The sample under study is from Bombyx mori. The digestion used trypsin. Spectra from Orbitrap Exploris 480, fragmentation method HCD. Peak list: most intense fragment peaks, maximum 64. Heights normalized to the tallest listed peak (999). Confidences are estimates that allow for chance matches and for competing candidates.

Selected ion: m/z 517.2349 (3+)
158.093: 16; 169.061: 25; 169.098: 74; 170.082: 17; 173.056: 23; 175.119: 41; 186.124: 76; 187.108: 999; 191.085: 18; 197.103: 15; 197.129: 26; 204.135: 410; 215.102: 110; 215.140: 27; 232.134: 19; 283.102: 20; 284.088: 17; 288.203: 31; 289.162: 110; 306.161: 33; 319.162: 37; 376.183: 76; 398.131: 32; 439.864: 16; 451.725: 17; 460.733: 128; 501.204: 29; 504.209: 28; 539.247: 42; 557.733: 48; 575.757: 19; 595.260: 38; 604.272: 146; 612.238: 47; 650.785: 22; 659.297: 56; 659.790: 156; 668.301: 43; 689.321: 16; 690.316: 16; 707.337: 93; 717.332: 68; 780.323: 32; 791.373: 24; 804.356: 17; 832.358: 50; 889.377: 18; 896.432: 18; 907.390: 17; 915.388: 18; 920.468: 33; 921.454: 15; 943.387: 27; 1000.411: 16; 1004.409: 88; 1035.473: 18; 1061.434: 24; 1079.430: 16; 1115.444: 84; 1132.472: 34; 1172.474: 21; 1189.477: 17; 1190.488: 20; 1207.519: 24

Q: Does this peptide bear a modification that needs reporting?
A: No, nothing to report.

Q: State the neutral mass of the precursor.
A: Neutral mass: 1548.683 Da; formula: (m/z − 1.00728) × 3.

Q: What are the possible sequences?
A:
1. DVQGDDGRPAYGDGK [99%]

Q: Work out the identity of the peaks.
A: 204.135 is y2, 319.162 is y3, 376.183 is y4, 539.247 is y5, 707.337 is y7, 920.468 is y9, 460.733 is y9²⁺, 575.757 is y11²⁺, 604.272 is y12²⁺, 668.301 is y13²⁺, 215.102 is b2, 186.124 is y2-H2O, 689.321 is y7-H2O, 690.316 is y7-NH3, 451.725 is y9-H2O²⁺, 595.260 is y12-H2O²⁺, 659.297 is y13-H2O²⁺, 659.790 is y13-NH3²⁺, 187.108 is a2, 169.098 is internal PA, 173.056 is internal GD, 504.209 is internal PAYGD

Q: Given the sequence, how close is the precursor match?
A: The mass error is +1.6 ppm, as the calculated m/z is 517.2341.